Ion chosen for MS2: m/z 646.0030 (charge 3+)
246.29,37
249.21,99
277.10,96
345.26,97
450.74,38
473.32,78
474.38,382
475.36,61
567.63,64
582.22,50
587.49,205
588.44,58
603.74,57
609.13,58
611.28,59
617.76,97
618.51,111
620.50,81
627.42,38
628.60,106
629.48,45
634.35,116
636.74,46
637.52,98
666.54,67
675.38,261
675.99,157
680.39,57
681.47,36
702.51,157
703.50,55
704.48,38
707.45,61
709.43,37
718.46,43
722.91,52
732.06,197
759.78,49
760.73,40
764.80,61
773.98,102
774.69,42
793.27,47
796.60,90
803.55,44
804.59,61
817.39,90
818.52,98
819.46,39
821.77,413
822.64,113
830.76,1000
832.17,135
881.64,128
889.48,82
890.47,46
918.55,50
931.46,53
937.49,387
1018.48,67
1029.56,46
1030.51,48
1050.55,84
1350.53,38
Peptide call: YLLEKEIEDTDIEAVR
Match confidence: almost certain, 99%
Elemental formula: C85H138N20O31
Precursor mass error: +1.8 ppm
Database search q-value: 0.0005
Observed mass: 1934.987 Da
Stretches of unproven order: Y1-L2, K5-I7
Matched peaks:
249.21 a2
345.26 y3
474.38 y4
475.36 y4 13C
567.63 b9 2+
587.49 y5
588.44 y5 13C
617.76 b10 2+
666.54 b11-H2O 2+
675.38 b11 2+
702.51 y6
703.50 y6 13C
709.43 y12 2+
732.06 b12 2+
773.98 y13 2+
796.60 b13 2+
803.55 y7
821.77 y14-H2O 2+
830.76 y14 2+
832.17 b14 2+
881.64 b15 2+
889.48 b7
890.47 b7 13C
918.55 y8
1029.56 y9-H2O

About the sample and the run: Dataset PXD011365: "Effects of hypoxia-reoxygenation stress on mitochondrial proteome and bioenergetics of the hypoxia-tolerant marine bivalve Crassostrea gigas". Material from Magallana gigas was analysed. Sample details: material: gill mitochondria. The protease used was trypsin. Note that fragmentation was by CID. Fragment tolerance: 0.5 m/z.